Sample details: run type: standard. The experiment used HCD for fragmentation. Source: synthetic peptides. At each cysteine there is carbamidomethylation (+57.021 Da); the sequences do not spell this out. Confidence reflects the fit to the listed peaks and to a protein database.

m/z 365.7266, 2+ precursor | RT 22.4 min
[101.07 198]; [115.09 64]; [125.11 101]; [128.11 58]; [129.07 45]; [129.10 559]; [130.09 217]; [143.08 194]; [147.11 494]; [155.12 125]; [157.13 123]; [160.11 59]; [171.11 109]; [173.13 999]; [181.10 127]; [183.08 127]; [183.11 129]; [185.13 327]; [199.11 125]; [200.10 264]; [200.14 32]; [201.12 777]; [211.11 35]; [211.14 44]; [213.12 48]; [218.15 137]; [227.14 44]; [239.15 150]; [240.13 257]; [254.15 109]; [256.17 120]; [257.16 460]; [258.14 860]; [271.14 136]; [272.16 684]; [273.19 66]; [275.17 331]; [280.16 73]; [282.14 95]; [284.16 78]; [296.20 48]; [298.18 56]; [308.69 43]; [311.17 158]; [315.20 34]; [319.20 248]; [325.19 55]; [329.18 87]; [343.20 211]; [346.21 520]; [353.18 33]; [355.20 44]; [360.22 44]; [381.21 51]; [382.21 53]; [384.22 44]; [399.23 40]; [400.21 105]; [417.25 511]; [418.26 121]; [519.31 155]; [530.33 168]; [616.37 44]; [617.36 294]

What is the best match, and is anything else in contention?
LSLAAQK, probability 99%

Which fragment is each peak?
173.13 a2; 258.14 y2-NH3; 201.12 b2; 272.16 int SLA; 129.10 y1-H2O; 346.21 y3; 417.25 y4; 147.11 y1; 257.16 y2-H2O; 275.17 y2; 185.13 int LA; 617.36 y6; 200.10 int AQ; 130.09 y1-NH3; 343.20 int SLAA; 101.07 immonium Q; 143.08 int AA; 530.33 y5; 271.14 int AAQ; 183.11 b2-H2O; 157.13 int LA-CO; 256.17 int LAA; 254.15 int SLA-H2O; 400.21 y4-NH3; 329.18 y3-NH3; 115.09 int AA-CO; 296.20 b3-H2O; 384.22 int LAAQ